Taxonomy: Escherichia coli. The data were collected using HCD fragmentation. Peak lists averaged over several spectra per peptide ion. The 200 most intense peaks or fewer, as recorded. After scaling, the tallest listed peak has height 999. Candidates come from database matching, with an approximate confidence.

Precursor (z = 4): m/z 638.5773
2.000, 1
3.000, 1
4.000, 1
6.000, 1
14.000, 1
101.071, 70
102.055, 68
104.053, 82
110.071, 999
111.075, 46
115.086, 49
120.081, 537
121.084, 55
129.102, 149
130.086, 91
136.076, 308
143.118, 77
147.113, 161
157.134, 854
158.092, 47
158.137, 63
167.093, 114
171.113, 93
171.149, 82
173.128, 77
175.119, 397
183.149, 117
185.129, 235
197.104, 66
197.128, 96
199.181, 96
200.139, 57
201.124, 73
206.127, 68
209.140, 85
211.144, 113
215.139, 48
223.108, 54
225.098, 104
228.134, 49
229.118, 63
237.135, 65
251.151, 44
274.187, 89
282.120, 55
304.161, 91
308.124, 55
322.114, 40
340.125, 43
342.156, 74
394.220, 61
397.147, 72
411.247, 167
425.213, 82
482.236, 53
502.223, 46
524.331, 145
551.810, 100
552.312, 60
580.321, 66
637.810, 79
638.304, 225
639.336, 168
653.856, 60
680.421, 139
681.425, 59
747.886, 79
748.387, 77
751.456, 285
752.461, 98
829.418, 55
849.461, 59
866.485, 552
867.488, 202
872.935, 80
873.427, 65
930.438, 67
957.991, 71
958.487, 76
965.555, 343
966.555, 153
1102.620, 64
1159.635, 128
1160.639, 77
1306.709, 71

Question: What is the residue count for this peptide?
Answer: Number of residues: 24.

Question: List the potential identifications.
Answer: ALLDSHGLSYGMFGHVDAGVLHVR (confidence 99%)

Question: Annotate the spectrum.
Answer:
immonium H: 110.071
a2: 157.134
y8: 866.485
immonium F: 120.081
y1: 175.119
y9: 965.555
immonium Y: 136.076
y7: 751.456
b2: 185.129
y8 M+1: 867.488
y3: 411.247
y9 M+1: 966.555
y4: 524.331
y6: 680.421
y11: 1159.635
int. SH: 225.098
y10++: 551.810
y7 M+1: 752.461
int. GL: 171.113
y2: 274.187
int. HV-CO: 209.140
immonium M: 104.053
y16++: 872.935
y14++: 747.886
y14++ M+1: 748.387
y11 M+1: 1160.639
int. LS-CO: 173.128
int. GL-CO: 143.118
y18++ M+1: 958.487
int. FGH: 342.156
int. LS: 201.124
int. DSHG: 397.147
y12: 1306.709
y18++: 957.991
y3++: 206.127
y11++: 580.321
int. SH-CO: 197.104
y16++ M+1: 873.427
int. HV: 237.135
y10: 1102.620
a2 M+1: 158.137
int. LD: 229.118
y3-NH3: 394.220
y10++ M+1: 552.312
y12++: 653.856
y6 M+1: 681.425
y8-NH3: 849.461
immonium F M+1: 121.084
y15++: 829.418
int. SHG: 282.120
int. SYG: 308.124
int. AGV: 228.134
y1-NH3: 158.092
immonium H M+1: 111.075
int. LH: 251.151
int. DSH: 340.125
int. DSH-H2O: 322.114

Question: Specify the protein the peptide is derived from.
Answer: D-2-hydroxyglutarate dehydrogenase (ydiJ, P77748), residues 441 to 464.

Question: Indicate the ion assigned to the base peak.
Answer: Peak m/z 110.071 -> immonium H: the immonium ion of histidine.

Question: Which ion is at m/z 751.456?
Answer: That's y7 at m/z 751.456, in other words the last 7 residues (AGVLHVR), charge 1+.

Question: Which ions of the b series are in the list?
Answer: b2.